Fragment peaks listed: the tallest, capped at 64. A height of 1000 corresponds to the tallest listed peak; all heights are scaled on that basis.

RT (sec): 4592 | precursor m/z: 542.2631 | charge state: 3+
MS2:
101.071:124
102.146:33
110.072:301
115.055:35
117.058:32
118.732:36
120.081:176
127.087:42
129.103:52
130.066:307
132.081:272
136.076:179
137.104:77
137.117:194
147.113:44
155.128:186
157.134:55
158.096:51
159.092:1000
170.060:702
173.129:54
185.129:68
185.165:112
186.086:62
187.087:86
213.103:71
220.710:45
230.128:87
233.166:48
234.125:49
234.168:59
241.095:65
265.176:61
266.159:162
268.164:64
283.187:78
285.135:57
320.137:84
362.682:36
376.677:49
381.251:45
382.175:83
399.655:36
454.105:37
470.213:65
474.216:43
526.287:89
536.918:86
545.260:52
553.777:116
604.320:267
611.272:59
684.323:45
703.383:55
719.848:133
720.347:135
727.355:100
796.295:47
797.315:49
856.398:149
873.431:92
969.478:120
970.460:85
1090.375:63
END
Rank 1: WANFHLENSGWQK[Label:13C(6)15N(2)]
Chance of being right: 99%
Close rivals: none
Theoretical neutral mass: 1623.7674 Da
Mass error: +0.1 ppm
Bonds covered: 9 of 12
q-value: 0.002
Protein: Plastin-3 (PLS3, P13797)
Residues: 276-288
Species: Homo sapiens
Precursor neutral mass: 1623.767 Da
Residues the ladder does not order: N3-F4, N8-S9, G10-W11
Fragment matches: 159.092: immonium W, 110.072: immonium H, 137.117: y1-H2O, 155.128: y1, 120.081: immonium F, 266.159: y2-NH3, 856.398: y7, 720.347: y12^2 iso1, 719.848: y12^2, 101.071: immonium Q, 969.478: y8, 553.777: y9^2, 727.355: y6, 526.287: y4, 230.128: a2, 320.137: b5-NH3^2, 283.187: y2, 470.213: ANFH internal, 265.176: y2-H2O, 545.260: y9-NH3^2, 376.677: b6-NH3^2, 684.323: y11^2

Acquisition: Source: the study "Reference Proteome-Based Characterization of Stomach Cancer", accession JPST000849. Taxon: Homo sapiens. Conditions of this sample: strain: SNU-1; material: cells; health: stomach cancer; fraction: fraction 7. The proteins were cleaved with trypsin. Data were collected with HCD fragmentation on Q Exactive.